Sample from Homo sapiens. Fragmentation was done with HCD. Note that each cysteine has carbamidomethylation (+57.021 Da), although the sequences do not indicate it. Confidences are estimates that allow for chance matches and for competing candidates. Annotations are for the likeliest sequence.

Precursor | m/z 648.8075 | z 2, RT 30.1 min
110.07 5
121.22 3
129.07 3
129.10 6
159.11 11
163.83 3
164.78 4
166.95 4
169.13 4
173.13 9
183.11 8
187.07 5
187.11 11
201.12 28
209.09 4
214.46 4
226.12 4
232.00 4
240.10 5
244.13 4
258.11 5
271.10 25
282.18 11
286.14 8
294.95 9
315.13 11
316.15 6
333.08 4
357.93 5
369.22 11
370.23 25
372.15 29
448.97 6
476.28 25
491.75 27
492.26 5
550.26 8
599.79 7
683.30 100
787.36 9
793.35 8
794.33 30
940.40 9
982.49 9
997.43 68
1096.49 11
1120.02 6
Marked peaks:
271.10  y2 +HD
372.15  y3 +T
683.30  y6 +PDV
940.40  y8 +EQ
997.43  y9 +G
1096.49  y10 +V
201.12  b2 +LS
793.35  y7-18
794.33  y7-17
183.11  b2-18
282.18  b3-18
173.13  a2
159.11  int. SV-28
187.07  int. GE
187.11  int. SV
226.12  int. QP
240.10  int. EQ-18
244.13  int. SVG
258.11  int. EQ
286.14  int. VGE
315.13  int. GEQ
316.15  int. DVT
550.26  int. PDVTH
110.07  immonium H
Assignment: LSVGEQPDVTHD
Probability: 99%
PTMs: none | Monoisotopic mass: 1295.5994 Da | Precursor mass error: +0.8 ppm | Explained intensity: 69% | Cleavages seen: 6 of 11 | Source protein: Bromodomain-containing protein 9 (BRD9, Q9H8M2) | Organism: Homo sapiens | Measured neutral mass: 1295.600 Da | Order taken from the database: L1-S2, E5-Q6, P7-V9, H11-D12